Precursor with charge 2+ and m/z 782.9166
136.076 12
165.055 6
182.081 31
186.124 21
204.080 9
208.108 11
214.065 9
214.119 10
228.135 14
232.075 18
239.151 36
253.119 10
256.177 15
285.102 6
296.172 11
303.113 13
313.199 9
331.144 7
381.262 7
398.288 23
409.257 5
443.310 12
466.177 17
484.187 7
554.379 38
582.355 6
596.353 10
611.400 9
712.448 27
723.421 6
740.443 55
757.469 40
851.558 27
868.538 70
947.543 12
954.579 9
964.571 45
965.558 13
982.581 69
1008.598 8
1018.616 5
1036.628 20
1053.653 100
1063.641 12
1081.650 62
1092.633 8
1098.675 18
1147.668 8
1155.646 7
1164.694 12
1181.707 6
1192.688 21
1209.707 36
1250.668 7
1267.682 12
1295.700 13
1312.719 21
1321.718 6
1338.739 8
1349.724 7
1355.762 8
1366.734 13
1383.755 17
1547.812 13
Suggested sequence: VRGIKGEKNVQCAY
Chance of being right: 0.99
Other possibilities: nothing close
PTMs: none; Elemental formula: C67H113N21O20S; Precursor error: -0.3 ppm; Protein match: Malate dehydrogenase, mitochondrial (mdh-2, O02640); Protein positions: 267-280; Taxon: Caenorhabditis elegans; Order not shown by the fragments: V1-R2, I4-K5
Peak identities: 136.076 = imm Y; 182.081 = y1; 186.124 = KG internal; 204.080 = QC-CO internal; 214.119 = NV internal; 228.135 = VQ internal; 232.075 = QC internal; 239.151 = b2-NH3; 253.119 = y2; 256.177 = b2; 296.172 = b3-NH3; 303.113 = QCA internal; 313.199 = b3; 331.144 = VQC internal; 409.257 = b4-NH3; 466.177 = y4-H2O; 484.187 = y4; 554.379 = b5; 596.353 = b11-H2O(2+); 611.400 = b6; 712.448 = a7; 723.421 = b7-NH3; 740.443 = b7; 868.538 = b8; 964.571 = b9-H2O; 965.558 = b9-NH3; 982.581 = b9; 1053.653 = a10; 1063.641 = b10-H2O; 1081.650 = b10; 1181.707 = a11; 1192.688 = b11-NH3; 1209.707 = b11; 1295.700 = b12-NH3; 1312.719 = b12; 1355.762 = a13; 1366.734 = b13-NH3; 1383.755 = b13

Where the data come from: The sample comes from Caenorhabditis elegans. Enzyme used for proteolysis: chymotrypsin.